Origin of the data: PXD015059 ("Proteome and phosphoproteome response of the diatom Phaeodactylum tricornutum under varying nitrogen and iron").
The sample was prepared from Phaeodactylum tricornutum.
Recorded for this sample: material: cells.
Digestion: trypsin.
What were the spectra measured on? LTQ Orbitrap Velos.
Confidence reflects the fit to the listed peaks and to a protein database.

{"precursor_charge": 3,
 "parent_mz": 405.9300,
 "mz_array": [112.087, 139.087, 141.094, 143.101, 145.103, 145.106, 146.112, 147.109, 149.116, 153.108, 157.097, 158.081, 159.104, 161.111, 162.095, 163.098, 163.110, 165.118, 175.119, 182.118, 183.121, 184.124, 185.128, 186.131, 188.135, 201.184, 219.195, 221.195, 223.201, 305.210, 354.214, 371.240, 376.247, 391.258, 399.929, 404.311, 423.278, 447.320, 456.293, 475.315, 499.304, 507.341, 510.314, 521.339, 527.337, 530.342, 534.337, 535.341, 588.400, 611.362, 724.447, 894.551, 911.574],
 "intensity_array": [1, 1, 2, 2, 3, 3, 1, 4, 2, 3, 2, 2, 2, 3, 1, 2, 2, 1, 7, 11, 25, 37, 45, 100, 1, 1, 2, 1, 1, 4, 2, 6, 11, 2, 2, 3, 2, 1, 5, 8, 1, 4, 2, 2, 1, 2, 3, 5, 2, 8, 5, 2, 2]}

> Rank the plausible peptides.
(+304.21)-AVLTRPVR (99%)

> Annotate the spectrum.
175.119 = y1 | 371.240 = y3 | 527.337 = y4 | 376.247 = b1 | 475.315 = b2 | 588.400 = b3 | 423.278 = b5++ | 521.339 = b7++ | 354.214 = y3-NH3 | 510.314 = y4-NH3 | 611.362 = y5-NH3 | 724.447 = y6-NH3 | 447.320 = a2 | 399.929 = prec-H2O+++ | 112.087 = imm R-NH3 | 305.210 = intact tag

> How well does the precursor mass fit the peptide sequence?
The calculated m/z comes out at 405.9328, for an error of -6.9 ppm.